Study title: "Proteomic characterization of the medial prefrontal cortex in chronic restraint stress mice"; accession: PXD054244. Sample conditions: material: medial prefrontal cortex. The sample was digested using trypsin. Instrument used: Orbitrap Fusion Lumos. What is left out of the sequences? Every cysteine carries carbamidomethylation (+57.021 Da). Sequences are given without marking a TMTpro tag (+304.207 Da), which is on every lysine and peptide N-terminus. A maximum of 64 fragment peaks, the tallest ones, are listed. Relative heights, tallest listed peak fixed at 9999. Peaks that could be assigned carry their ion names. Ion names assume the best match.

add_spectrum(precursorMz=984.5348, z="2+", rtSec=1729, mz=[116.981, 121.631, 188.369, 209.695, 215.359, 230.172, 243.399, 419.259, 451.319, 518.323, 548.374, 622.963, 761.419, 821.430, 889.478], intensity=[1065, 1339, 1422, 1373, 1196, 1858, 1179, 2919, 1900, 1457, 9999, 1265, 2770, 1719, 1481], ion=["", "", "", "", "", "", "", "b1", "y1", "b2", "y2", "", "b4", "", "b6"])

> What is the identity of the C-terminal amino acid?
The residue is lysine (K).

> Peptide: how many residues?
Number of residues: 13.

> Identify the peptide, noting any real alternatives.
NVQDGASDSEIPK
How sure: 0.99

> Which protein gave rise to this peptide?
Katanin p60 ATPase-containing subunit A-like 1 (Katnal1, Q8K0T4), residues 166 to 178.